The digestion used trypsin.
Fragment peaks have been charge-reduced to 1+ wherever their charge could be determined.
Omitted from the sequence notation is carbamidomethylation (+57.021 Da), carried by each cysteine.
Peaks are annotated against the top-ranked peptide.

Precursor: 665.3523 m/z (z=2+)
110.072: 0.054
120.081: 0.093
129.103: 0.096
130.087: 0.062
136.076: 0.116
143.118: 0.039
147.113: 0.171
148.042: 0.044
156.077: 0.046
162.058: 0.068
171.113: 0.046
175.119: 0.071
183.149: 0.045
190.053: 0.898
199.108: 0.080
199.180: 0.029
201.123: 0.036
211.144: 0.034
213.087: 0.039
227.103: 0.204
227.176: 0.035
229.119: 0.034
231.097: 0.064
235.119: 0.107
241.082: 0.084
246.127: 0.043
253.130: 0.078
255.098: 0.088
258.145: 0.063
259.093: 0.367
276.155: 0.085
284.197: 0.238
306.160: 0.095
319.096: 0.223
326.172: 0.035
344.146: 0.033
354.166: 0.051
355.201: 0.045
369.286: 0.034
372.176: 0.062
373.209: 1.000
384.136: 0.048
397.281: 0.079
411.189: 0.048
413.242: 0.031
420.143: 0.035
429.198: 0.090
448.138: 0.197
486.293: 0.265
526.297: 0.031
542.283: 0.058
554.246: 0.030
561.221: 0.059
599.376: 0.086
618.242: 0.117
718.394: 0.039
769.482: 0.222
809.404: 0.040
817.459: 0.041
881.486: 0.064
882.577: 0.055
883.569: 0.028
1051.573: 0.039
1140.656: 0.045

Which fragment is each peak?
129.103 y1-18; 130.087 y1-17; 143.118 internal IG-28; 147.113 y1; 162.058 a1; 171.113 internal IG; 183.149 internal LP-28; 190.053 b1; 199.108 internal PE-28; 199.180 internal II-28; 211.144 internal LP; 227.103 internal PE; 227.176 internal II; 231.097 internal EE-28; 241.082 internal EE-18; 255.098 b2-64; 258.145 y2-18; 259.093 internal EE; 276.155 y2; 284.197 internal IGI; 319.096 b2; 354.166 internal EEI-18; 355.201 y3-18; 372.176 internal EEI; 373.209 y3; 397.281 internal IGII; 413.242 internal EIGI; 420.143 a3; 429.198 internal EEIG; 448.138 b3; 486.293 y4; 554.246 b5-64; 561.221 b4; 599.376 y5; 618.242 b5; 769.482 y7; 1140.656 y10

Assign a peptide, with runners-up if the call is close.
(+42.01)-M(+15.99)EEIGIILPEK
Assignment confidence: very high, 99%

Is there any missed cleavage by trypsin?
None present.

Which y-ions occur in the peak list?
y1, y2, y3, y4, y5, y7 and y10.

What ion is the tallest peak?
Assignment for m/z 373.209: y3, i.e. the last 3 residues (PEK), charge 1+.

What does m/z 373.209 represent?
m/z 373.209 is identified as y3, representing the last 3 residues (PEK), charge 1+.